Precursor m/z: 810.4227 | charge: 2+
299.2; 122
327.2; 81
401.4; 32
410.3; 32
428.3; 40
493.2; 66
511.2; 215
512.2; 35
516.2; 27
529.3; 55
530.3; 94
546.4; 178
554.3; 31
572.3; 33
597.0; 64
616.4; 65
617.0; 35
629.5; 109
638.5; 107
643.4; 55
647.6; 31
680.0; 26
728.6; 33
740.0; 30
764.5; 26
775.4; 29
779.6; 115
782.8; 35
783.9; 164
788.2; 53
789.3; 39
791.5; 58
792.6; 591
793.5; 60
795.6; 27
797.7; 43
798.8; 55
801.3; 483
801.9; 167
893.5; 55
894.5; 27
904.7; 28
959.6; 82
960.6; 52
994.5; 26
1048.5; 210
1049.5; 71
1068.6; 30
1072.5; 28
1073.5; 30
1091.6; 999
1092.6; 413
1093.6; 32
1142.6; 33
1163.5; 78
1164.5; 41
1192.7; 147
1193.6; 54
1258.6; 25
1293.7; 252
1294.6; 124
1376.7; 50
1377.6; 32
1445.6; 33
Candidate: YYTTPTSYLELIR (0.99)
Modified residues: none; Molecular formula: C76H114N16O23; Theoretical neutral mass: 1618.8243 Da; Mass error: +4.1 ppm; Explained intensity: 57%; Bonds covered: 9 of 12; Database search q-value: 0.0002; Precursor neutral mass: 1618.831 Da
Fragment annotation: 401.4 (y(3)) | 530.3 (y(4)) | 643.4 (y(5)) | 893.5 (y(7)) | 994.5 (y(8)) | 1091.6 (y(9)) | 546.4 (y(9)++) | 1192.7 (y(10)) | 597.0 (y(10)++) | 1293.7 (y(11)) | 327.2 (b(2)) | 428.3 (b(3)) | 529.3 (b(4)) | 1445.6 (b(12)) | 638.5 (y(11)-H2O++) | 410.3 (b(3)-H2O) | 511.2 (b(4)-H2O) | 1072.5 (b(9)-H2O) | 299.2 (a(2)) | 801.3 (prec-H2O++) | 894.5 (y(7) isotope) | 1092.6 (y(9) isotope) | 1193.6 (y(10) isotope) | 1294.6 (y(11) isotope)

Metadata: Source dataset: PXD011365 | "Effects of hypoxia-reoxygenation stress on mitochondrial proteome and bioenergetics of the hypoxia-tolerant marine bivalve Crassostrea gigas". The material is from Magallana gigas. Recorded for this sample: material: gill mitochondria; extract: phosphoprotein-enriched mitochondrial proteins. The protease used was trypsin. Fragment masses are of low resolution, good to about 0.5 m/z.